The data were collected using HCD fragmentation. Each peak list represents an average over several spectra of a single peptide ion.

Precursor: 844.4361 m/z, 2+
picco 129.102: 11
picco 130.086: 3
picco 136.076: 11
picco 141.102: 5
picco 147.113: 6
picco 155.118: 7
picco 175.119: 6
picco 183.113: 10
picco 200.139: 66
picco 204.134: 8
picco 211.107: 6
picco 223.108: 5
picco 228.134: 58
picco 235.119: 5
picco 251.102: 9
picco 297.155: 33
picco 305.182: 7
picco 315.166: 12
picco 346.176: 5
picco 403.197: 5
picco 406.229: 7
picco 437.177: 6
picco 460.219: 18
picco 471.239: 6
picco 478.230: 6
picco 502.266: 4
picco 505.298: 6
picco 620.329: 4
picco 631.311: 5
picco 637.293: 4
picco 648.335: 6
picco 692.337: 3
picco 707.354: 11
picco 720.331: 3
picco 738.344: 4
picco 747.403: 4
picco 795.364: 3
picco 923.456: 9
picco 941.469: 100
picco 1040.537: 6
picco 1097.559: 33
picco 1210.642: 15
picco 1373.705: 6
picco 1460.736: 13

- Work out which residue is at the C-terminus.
  Residue: lysine (K).

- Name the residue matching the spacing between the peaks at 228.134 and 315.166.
  The gap is 87.032, which matches serine (S), residue mass 87.032.

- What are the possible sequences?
  NISYLGVPHSDVTTGK (confidence 0.99)

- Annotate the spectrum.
  y1 147.113, y2 204.134, y3 305.182, y4 406.229, y5 505.298, y6 620.329, y7 707.354, y9 941.469, y9++ 471.239, y10 1040.537, y11 1097.559, y12 1210.642, y13 1373.705, y14 1460.736, b2 228.134, b3 315.166, b4 478.230, b6 648.335, b7 747.403, y1-H2O 129.102, y1-NH3 130.086, y9-H2O 923.456, b2-NH3 211.107, b3-H2O 297.155, b4-H2O 460.219, b6-NH3 631.311, a2 200.139, int. SY-CO 223.108, int. PH 235.119, int. SY 251.102, int. PHSD 437.177, int. PHSDVT 637.293, immonium Y 136.076

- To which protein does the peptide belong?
  HTH-type transcriptional regulator TreR (treR, P36673), residues 177 to 192.

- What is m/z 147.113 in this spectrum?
  m/z 147.113: y1, the last residue (K), charge 1+.